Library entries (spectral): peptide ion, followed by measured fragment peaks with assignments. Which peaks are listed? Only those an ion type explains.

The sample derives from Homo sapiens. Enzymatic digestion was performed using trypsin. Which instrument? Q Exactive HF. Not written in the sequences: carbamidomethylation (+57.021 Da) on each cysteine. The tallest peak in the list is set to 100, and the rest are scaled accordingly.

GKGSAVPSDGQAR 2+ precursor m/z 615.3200
- 175.118 Th, 12 y1
- 186.123 Th, 26 b2
- 431.235 Th, 22 y4
- 730.347 Th, 100 y7
- 829.404 Th, 13 y8
- 900.465 Th, 8 y9
- 1044.508 Th, 42 y11
Probability correct: 0.90